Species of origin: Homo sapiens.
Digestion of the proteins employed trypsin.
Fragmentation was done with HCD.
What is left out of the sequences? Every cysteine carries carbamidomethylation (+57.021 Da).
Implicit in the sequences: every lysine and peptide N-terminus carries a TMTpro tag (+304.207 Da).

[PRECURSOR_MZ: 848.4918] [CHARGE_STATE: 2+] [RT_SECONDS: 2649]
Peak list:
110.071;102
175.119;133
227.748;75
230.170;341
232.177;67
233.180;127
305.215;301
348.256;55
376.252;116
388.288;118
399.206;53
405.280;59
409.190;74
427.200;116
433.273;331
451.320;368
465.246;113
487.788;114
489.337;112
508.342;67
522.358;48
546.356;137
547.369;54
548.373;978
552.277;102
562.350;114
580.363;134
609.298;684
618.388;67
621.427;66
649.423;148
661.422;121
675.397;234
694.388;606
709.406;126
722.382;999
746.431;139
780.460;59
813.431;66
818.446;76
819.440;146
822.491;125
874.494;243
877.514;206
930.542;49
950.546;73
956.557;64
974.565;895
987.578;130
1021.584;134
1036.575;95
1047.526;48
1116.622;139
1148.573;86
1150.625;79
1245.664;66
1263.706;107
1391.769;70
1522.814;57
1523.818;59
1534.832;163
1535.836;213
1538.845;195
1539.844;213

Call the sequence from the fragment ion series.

Precursor record: m/z 848.4918 | charge 2+ | neutral mass 1694.969 Da.

The y series is read from the C-terminus and starts from water plus a proton (19.018):
y1 451.320: +432.302 = K(+304.21)
y2 580.363: +129.043 = E
y3 709.406: +129.043 = E
y4 822.491: +113.085 = L/I
y5 950.546: +128.055 = Q
y6 1021.584: +71.038 = A
y7 1150.625: +129.041 = E
y8 1263.706: +113.081 = L/I
From the final y ion to the full peptide (MH+): 432.27 = Q with the terminal +304.21

b series, N-terminal residue first, counted from a proton (1.007):
b1 433.273: +432.266 = Q with the terminal +304.21
b2 546.356: +113.083 = L/I
b3 675.397: +129.041 = E
b4 746.431: +71.034 = A
b5 874.494: +128.063 = Q
b6 987.578: +113.084 = L/I
b7 1116.622: +129.044 = E
b8 1245.664: +129.042 = E
What remains between the final b ion and the whole peptide (MH+, less water)? 432.30 = K(+304.21)

Matched peptide: QLEAQLEEK. Calculated mass: 1694.970 Da. These steps cannot tell L from I.

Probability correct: 0.99
Fragment ions: {"y1": 451.320, "b1": 433.273, "intact tag": 305.215, "b5": 874.494, "b3": 675.397, "b4": 746.431, "b7": 1116.622, "b2": 546.356, "y6": 1021.584, "y2": 580.363, "b6": 987.578, "y3": 709.406, "y4": 822.491, "y2-H2O": 562.350, "y8": 1263.706, "y7": 1150.625, "y5": 950.546, "b8": 1245.664, "a1": 405.280}